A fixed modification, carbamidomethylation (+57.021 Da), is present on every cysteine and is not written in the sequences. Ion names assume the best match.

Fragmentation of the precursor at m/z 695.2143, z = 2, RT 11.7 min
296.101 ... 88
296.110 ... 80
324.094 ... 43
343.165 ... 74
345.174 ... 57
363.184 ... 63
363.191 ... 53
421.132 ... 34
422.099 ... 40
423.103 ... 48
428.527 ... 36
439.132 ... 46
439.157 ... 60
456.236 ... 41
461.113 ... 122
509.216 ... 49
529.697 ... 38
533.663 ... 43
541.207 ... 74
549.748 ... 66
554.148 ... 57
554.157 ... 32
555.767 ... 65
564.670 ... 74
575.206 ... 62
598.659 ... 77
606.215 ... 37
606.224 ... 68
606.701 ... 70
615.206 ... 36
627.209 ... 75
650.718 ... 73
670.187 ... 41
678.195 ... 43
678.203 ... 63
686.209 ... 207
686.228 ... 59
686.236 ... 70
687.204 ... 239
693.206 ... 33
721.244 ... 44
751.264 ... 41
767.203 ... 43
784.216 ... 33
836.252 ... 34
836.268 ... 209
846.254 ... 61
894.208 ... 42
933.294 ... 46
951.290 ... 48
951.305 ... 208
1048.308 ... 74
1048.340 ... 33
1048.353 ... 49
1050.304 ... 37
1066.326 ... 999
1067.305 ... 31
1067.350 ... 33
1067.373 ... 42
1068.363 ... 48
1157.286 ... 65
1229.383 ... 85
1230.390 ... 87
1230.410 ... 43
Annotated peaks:
mz,ion
363.191,y3
606.215,y4
721.244,y5
836.268,y6
951.305,y7
1066.326,y8
533.663,y8(2+)
1229.383,y9
615.206,y9(2+)
439.132,b3
554.157,b4
784.216,b6
345.174,y3-H2O
933.294,y7-H2O
1048.308,y8-H2O
296.110,a2
686.209,p-H2O(2+)
461.113,internal DDDD
1230.390,y9 M+1
Likeliest peptide: CYDDDDY[Phospho]ESK
Match confidence: confident
Alternatives: none close
Formula: C53H73N12O28PS
Calculated monoisotopic mass: 1388.4116 Da
Error: +1.8 ppm
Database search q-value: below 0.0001
From protein: Histone-lysine N-methyltransferase 2A (KMT2A, Q03164)
Position in protein: 1575-1584
Precursor neutral mass: 1388.414 Da
Residues the ladder does not order: E8-K10

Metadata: Origin (species): Homo sapiens. Experimental condition: strain: HEK293T; material: cell lysate; extract: TiO2 phosphopeptide enrichment. The proteins had been digested by trypsin.